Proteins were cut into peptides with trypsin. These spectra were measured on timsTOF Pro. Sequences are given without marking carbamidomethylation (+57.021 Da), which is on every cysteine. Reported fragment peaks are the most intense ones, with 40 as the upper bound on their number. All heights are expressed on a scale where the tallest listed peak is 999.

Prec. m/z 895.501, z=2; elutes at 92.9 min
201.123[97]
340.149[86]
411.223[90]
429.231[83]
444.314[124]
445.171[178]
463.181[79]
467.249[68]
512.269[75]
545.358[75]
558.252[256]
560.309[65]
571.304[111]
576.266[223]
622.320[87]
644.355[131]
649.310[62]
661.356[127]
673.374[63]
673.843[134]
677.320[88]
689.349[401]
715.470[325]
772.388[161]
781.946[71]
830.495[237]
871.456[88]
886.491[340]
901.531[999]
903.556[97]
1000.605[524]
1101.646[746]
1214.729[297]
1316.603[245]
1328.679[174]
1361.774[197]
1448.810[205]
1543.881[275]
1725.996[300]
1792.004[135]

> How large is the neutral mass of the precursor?
1788.987 Da, calculated as (m/z − 1.00728) × 2.

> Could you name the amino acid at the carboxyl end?
Residue: lysine (K).

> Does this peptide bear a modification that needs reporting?
Yes, it carries oxidation on M5.

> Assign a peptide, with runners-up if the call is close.
IDLSM(+15.99)LTVADGLTLAIK - confident, 99%

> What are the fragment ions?
ion	m/z
y9	901.531
y11	1101.646
y10	1000.605
b6	689.349
precursor-H2O^2	886.491
y7	715.470
y12	1214.729
y15-H2O	1543.881
b5-H2O	558.252
y8	830.495
b5	576.266
y14	1448.810
y13	1361.774
b13-H2O	1328.679
b7-H2O	772.388
a6	661.356
y4	444.314
a2	201.123
b4-H2O	411.223
b8-H2O	871.456
b4	429.231
int DLSM(+15.99)	463.181
b5-CH4SO	512.269
y5	545.358

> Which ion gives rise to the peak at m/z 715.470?
Peak m/z 715.470 -> y7: the last 7 residues (GLTLAIK), charge 1+.

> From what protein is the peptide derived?
Catechol-O-methyltransferase domain containing 1 (A0A8C2H395, Cyprinus carpio), residues 232 to 248 (not unique: other genes encoding it, 4).